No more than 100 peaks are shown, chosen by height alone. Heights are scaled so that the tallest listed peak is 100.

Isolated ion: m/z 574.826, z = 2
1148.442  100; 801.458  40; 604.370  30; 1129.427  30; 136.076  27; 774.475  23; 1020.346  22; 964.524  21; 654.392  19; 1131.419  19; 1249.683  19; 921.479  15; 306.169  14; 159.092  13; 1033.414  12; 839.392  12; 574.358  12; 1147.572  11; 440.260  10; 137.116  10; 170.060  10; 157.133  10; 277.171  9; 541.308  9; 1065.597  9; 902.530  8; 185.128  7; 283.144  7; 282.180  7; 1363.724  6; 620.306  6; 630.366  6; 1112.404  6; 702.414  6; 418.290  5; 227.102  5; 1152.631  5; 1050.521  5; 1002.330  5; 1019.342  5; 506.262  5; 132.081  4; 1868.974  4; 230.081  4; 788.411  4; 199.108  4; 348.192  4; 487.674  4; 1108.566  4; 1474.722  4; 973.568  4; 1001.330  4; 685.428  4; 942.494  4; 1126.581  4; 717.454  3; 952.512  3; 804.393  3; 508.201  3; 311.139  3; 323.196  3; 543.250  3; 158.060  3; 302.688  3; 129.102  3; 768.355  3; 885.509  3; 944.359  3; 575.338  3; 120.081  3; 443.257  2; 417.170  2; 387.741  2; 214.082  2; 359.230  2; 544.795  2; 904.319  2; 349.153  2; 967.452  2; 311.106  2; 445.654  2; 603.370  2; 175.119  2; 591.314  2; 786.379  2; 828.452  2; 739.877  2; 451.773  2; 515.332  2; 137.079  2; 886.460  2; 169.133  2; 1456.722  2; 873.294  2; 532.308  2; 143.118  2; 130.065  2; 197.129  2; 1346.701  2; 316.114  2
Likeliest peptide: ALYFITPTSK[Label:13C(6)15N(2)]
Estimated probability: 99%
Runners-up: none found
Molecular formula: C49[13C]6H85N9[15N]2O15
Share of listed intensity explained: 21%
Cleavages seen: 5 of 9
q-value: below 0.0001
Protein: Syntaxin-binding protein 3 (STXBP3, O00186)
Observed mass: 1147.637 Da
Order taken from the database: A1-L2, P7-K10
Peak identities: 120.081 = Imm-F, 136.076 = Imm-Y, 137.079 = Imm-Y isotope, 137.116 = y1-H2O, 157.133 = a2, 185.128 = b2, 348.192 = b3, 440.260 = y4, 541.308 = y5, 654.392 = y6, 801.458 = y7, 964.524 = y8

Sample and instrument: In terms of species, the sample is from Homo sapiens. Conditions of this sample: strain: Jurkat T cells with heavy-labelled Raji B cells; material: PD-1-OST affinity-purified complexes from cell lysate; extract: Strep-Tactin affinity purification. Digestion: trypsin. MS/MS acquired on Orbitrap Fusion Lumos. Processing: isotope clusters collapsed and converted to charge 1; other peaks left as measured.